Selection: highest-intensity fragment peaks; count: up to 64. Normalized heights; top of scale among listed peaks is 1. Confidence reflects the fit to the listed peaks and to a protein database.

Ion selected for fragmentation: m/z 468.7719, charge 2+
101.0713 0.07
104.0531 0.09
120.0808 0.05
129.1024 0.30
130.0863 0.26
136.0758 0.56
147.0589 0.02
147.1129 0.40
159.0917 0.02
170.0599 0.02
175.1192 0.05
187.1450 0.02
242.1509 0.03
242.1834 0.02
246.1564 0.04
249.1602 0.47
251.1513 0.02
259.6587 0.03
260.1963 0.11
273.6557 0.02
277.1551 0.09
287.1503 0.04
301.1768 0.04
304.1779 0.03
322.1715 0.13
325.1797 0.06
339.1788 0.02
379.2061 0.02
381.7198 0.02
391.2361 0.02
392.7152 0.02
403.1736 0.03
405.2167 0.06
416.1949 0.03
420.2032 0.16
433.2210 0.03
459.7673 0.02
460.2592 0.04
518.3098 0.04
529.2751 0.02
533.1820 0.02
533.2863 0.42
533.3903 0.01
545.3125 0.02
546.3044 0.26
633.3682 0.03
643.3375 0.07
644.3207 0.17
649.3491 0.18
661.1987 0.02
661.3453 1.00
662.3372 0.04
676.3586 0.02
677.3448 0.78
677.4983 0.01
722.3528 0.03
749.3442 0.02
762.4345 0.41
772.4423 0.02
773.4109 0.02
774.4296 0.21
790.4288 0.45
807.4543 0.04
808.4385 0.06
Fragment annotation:
y1: 147.1129
y2: 260.1963
y3: 391.2361
y5: 633.3682
b2: 304.1779
b3: 433.2210
b4: 546.3044
b4(2+): 273.6557
b5: 677.3448
b5(2+): 339.1788
b6: 790.4288
y1-H2O: 129.1024
y1-NH3: 130.0863
y6-NH3: 772.4423
b2-NH3: 287.1503
b3-NH3: 416.1949
b4-NH3: 529.2751
b6-NH3: 773.4109
a4: 518.3098
a5: 649.3491
a6: 762.4345
precursor-H2O(2+): 459.7673
precursor-NH3(2+): 460.2592
imm. M: 104.0531
imm. F: 120.0808
Top candidate: FRELMLK, very high
PTMs: none | Elemental formula: C43H73N11O10S | Precursor error: +3.2 ppm | Share of listed intensity explained: 47% | Bond coverage: 5 of 6 | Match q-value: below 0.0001 | Protein: Carbamoyl-phosphate synthase, large subunit (Celly_0164, F0RGH4) | Protein positions: 133-139 | Protein's organism: Cellulophaga lytica | Order not fixed by the main ion series: F1-R2

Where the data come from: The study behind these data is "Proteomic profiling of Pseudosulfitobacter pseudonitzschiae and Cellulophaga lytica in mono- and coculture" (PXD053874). The study's record names Cellulophaga lytica and Pseudosulfitobacter pseudonitzschiae. Recorded for this sample: material: cells from agar colonies; medium: RMAR agar (1.2% agar). For digestion, trypsin was used. The peptide ions were fragmented by HCD; the mass spectrometer was Orbitrap Exploris 480.